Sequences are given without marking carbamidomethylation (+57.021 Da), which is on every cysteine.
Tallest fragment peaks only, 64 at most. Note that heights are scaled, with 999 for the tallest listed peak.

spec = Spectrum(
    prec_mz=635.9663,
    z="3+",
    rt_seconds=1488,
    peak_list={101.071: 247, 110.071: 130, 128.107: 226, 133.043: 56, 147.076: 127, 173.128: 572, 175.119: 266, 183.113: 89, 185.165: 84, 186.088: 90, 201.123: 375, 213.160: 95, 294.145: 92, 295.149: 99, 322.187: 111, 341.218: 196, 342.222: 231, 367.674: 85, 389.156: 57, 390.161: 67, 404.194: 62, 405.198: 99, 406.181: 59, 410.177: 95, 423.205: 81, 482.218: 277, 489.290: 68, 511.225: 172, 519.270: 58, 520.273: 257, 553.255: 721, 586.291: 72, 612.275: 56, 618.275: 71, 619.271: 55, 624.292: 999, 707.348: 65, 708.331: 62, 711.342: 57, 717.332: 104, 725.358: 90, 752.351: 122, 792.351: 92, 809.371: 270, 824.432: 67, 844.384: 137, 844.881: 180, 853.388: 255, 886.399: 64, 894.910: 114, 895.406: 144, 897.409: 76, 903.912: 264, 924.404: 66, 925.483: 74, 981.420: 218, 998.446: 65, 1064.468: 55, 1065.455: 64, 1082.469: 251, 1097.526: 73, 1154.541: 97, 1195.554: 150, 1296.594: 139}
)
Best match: VTSNAHTLTGDGQAACFR [99%]
Elemental formula: C78H124N26O28S; Error: -1.5 ppm; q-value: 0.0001; Source protein: Succinate dehydrogenase flavoprotein subunit (C0Q91_20825, D6B3C1); Observed mass: 1904.877 Da; Stretches of unproven order: S3-A5
Labelled peaks:
m/z 624.292: y5
m/z 553.255: y4
m/z 173.128: a2
m/z 201.123: b2
m/z 482.218: y3
m/z 809.371: y7
m/z 175.119: y1
m/z 903.912: y17^2
m/z 853.388: y16^2
m/z 1082.469: y10
m/z 101.071: Imm-Q
m/z 981.420: y9
m/z 844.881: y16-NH3^2
m/z 1195.554: y11
m/z 895.406: y17-NH3^2
m/z 1296.594: y12
m/z 844.384: y16-H2O^2
m/z 110.071: Imm-H
m/z 752.351: y6
m/z 894.910: y17-H2O^2
m/z 322.187: y2
m/z 717.332: y13^2
m/z 1154.541: b12
m/z 410.177: internal SNAH
m/z 792.351: y7-NH3
m/z 186.088: internal NA
m/z 183.113: b2-H2O
m/z 1097.526: b11
m/z 824.432: b8
m/z 924.404: y8
m/z 708.331: y13-H2O^2
m/z 711.342: b7
m/z 133.043: Imm-C(cam)
m/z 1064.468: y10-H2O

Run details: The proteins underwent trypsin digestion. MS/MS on Orbitrap Exploris 480, fragmentation by HCD.